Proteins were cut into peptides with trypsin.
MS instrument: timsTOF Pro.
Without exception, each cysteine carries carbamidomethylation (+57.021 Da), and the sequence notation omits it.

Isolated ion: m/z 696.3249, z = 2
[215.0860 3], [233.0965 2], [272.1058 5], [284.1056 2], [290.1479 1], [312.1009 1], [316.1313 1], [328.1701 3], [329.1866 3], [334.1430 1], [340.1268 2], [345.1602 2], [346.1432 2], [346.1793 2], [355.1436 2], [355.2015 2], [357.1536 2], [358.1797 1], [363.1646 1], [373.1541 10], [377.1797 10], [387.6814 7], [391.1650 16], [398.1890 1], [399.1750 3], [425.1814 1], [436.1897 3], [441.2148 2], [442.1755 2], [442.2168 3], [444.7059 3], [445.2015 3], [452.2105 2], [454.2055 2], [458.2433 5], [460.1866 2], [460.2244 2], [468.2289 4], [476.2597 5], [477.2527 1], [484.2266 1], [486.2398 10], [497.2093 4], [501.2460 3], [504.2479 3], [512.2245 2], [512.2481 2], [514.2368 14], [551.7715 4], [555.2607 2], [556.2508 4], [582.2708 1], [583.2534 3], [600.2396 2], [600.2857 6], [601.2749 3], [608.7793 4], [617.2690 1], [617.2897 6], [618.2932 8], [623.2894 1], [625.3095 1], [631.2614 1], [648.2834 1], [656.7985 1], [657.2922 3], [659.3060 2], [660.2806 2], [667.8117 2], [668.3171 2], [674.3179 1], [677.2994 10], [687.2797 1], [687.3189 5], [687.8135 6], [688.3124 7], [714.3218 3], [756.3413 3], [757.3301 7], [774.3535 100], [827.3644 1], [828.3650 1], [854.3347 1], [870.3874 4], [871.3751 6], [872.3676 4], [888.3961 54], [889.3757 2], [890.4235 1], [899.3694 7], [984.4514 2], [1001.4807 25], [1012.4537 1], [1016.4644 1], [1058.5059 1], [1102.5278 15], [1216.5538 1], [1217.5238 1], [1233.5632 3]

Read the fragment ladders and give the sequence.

The 2+ precursor ion, m/z 696.3249, has neutral mass 1390.635 Da.

y series, C-terminal end first, starting from the mass of water plus a proton (19.018):
y2 290.1479: +271.1301 = a gap (could be D + R, in either order)
y3 377.1797: +87.0318 = S
y4 514.2368: +137.0571 = H
y5 677.2994: +163.0626 = Y
y6 774.3535: +97.0541 = P
y7 888.3961: +114.0426 = N
y8 1001.4807: +113.0846 = L/I
y9 1102.5278: +101.0471 = T
y10 1233.5632: +131.0354 = M
Last y ion to whole peptide (MH+): 158.08 = a gap (could be A + S, or G + T, in either order)

Series: b; read from: N-terminus; start: a proton (1.007):
b? 391.1650: +390.1577 = a gap (residues unknown)
b? 504.2479: +113.0829 = L/I
b? 618.2932: +114.0453 = N
b? 1217.5238: +599.2306 = a gap (residues unknown)
Subtracting water and the last b ion from MH+: 156.11 = R

Between the cleavages of b 1217.5238 and y 290.1479, by the precursor mass: 115.02 = D

Result: [158.08]MTLNPYHSDR, incomplete where a mass is shown. Leu and Ile weigh the same, so both are written L.

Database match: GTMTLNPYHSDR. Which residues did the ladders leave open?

158.08 Da is GT, whose residues add up to 158.069.
The peptide's calculated mass is 1390.630 Da.

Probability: 0.99
Annotated peaks: 774.3535 y6 | 888.3961 y7 | 1001.4807 y8 | 391.1650 b4 | 1102.5278 y9 | 514.2368 y4 | 377.1797 y3 | 486.2398 b5-H2O | 373.1541 b4-H2O | 677.2994 y5 | 618.2932 b6 | 757.3301 y6-NH3 | 688.3124 prec-NH3++ M+1 | 387.6814 y6++ | 600.2857 b6-H2O | 871.3751 y7-NH3 | 617.2897 y10++ | 687.8135 prec-NH3++ | 687.3189 prec-H2O++ | 272.1058 b3-H2O | 497.2093 y4-NH3 | 608.7793 y10-NH3++ | 551.7715 y9++ | 870.3874 y7-H2O | 1233.5632 y10 | 444.7059 y7++ | 504.2479 b5 | 436.1897 y7-NH3++ | 756.3413 y6-H2O | 501.2460 y8++ | 215.0860 TM-H2O internal | 328.1701 MTL-H2O internal | 668.3171 y11++ M+1 | 512.2245 NPYH internal | 600.2396 PYHSD internal | 984.4514 y8-NH3 | 233.0965 TM internal | 460.2244 MTLN internal | 659.3060 y11-NH3++ | 346.1793 MTL internal | 660.2806 y5-NH3 | 340.1268 HSD internal | 667.8117 y11++ | 316.1313 TMT-H2O internal | 290.1479 y2 | 1216.5538 y10-NH3 | 1217.5238 b11 | 334.1430 TMT internal